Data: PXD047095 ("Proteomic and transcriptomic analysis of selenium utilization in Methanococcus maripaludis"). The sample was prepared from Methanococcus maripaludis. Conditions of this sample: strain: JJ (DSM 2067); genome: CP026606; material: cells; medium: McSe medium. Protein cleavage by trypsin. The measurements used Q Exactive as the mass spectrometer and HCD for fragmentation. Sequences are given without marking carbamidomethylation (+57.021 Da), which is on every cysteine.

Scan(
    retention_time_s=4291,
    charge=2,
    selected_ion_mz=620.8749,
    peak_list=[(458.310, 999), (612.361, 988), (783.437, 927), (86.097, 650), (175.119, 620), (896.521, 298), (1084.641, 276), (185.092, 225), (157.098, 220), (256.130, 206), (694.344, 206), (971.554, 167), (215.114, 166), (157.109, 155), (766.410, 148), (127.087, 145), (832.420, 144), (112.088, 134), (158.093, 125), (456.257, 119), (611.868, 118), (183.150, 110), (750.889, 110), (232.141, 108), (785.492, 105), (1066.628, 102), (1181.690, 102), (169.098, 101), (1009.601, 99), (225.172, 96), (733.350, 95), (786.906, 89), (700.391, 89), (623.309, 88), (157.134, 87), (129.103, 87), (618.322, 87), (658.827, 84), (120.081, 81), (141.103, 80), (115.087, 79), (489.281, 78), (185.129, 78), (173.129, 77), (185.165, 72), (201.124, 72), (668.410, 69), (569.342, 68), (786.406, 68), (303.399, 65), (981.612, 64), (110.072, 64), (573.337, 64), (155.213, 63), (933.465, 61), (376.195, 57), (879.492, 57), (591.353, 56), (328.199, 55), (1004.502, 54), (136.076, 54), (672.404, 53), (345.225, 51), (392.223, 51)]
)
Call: RLGELVDLIGR
Assignment confidence: 99%
Competing matches: -
PTMs: none | Elemental formula: C54H97N17O16 | Calculated mass: 1239.7299 Da | Intensity explained: 66% | Bond coverage: 9 of 10 | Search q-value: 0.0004 | Neutral mass: 1239.735 Da | Stretches of unproven order: G3-E4
Explained peaks: y1 +R at 175.119, y2 +G at 232.141, y3 +I at 345.225, y4 +L at 458.310, y5 +D at 573.337, y6 +V at 672.404, y7 +L at 785.492, y9 +GE at 971.554, y10 +L at 1084.641, b4 at 456.257, b5 +L at 569.342, b6 +V at 668.410, b7 +D at 783.437, b7^2 at 392.223, b8 +L at 896.521, b9 +I at 1009.601, b10 +G at 1066.628, y1-H2O at 157.109, y1-NH3 at 158.093, y2-NH3 at 215.114, y3-NH3 at 328.199, b7-NH3 at 766.410, b8-NH3 at 879.492, a9 at 981.612, prec-H2O^2 at 611.868, prec-NH3^2 at 612.361, L/I immonium at 86.097, R-NH3 immonium at 112.088